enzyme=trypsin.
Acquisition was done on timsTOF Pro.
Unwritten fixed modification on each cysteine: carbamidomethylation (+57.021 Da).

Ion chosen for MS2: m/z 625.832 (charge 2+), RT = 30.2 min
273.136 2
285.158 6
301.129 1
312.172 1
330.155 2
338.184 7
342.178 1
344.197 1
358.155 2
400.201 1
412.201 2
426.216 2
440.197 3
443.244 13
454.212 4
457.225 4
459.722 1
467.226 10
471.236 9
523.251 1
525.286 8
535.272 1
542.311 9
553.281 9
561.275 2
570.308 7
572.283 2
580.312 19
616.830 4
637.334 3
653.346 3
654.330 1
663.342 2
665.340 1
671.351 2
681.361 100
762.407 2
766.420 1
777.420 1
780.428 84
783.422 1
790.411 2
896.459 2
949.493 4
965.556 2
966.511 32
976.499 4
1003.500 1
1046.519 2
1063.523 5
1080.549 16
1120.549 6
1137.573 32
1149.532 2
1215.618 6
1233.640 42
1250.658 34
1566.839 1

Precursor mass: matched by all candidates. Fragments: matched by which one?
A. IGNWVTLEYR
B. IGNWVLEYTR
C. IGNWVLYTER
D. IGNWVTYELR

A, namely IGNWVTLEYR. Series b and y, matched ions: 12 for A, 8 for B, 8 for C and 10 for D.

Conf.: 99%
Peak labels: 273.136 is internal NW-CO; 285.158 is b3; 301.129 is internal NW; 338.184 is y2; 358.155 is internal GNW; 400.201 is internal NWV; 443.244 is a4; 454.212 is b4-NH3; 457.225 is internal GNWV; 467.226 is y3; 471.236 is b4; 542.311 is a5; 553.281 is b5-NH3; 570.308 is b5; 580.312 is y4; 616.830 is prec-H2O^2; 653.346 is b6-H2O; 654.330 is b6-NH3; 663.342 is y5-H2O; 671.351 is b6; 681.361 is y5; 762.407 is y6-H2O; 766.420 is b7-H2O; 780.428 is y6; 896.459 is b8-NH3; 949.493 is y7-NH3; 966.511 is y7; 1063.523 is y8-NH3; 1080.549 is y8; 1120.549 is y9-NH3; 1137.573 is y9; 1250.658 is prec